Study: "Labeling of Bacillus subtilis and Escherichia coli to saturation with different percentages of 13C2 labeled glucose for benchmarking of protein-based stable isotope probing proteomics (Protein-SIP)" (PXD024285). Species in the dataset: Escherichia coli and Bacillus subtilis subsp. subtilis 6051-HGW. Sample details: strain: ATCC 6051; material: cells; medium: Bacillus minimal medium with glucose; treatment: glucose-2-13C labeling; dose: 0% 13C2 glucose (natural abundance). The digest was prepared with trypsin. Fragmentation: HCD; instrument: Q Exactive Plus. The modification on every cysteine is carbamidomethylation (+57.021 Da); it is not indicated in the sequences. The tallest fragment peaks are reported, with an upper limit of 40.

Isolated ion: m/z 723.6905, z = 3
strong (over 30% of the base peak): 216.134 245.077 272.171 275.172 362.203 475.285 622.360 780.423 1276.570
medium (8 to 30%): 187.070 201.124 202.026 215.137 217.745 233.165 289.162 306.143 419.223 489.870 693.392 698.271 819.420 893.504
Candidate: QTGESTEISVDELSAFISKQ - 0.90
Intensity explained: 69% | Observed mass: 2168.050 Da | Residues the ladder does not order: Q1-E12, K19-Q20
Explained peaks:
* 216.134 = int. SK
* 362.203 = y(3)
* 475.285 = y(4)
* 245.077 = int. DE
* 622.360 = y(5)
* 1276.570 = b(12)
* 780.423 = y(7)
* 275.172 = y(2)
* 893.504 = y(8)
* 693.392 = y(6)
* 187.070 = int. GE
* 201.124 = int. IS
* 306.143 = int. SAF